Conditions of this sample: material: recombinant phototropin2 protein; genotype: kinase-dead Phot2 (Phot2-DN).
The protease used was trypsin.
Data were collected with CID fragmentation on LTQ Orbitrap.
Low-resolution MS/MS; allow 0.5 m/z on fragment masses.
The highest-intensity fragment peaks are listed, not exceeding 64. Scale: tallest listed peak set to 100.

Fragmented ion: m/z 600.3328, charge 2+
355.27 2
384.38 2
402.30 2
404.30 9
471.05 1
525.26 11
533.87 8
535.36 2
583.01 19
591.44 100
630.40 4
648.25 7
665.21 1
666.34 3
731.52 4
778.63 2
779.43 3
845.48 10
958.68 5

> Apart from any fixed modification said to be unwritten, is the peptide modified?
No.

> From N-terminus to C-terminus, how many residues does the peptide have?
It has 10 residues.

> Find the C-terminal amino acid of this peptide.
It is aspartate (D).

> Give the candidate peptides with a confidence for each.
QLINTLLNRD
Estimated probability: 0.99

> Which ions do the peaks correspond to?
404.30 is y3+; 630.40 is y5+; 731.52 is y6+; 845.48 is y7+; 958.68 is y8+; 355.27 is b3+; 533.87 is b9++; 666.34 is b6-NH3+; 778.63 is b7-H2O+; 779.43 is b7-NH3+; 591.44 is prec-H2O++

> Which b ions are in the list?
b3 and b9.

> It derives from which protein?
Phototropin-2 (PHOT2, P93025), residues 835 to 844; the same sequence is also encoded elsewhere (other genes: 1).

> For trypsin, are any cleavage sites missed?
After R9; 1 in total.

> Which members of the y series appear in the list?
y3, y5, y6, y7 and y8.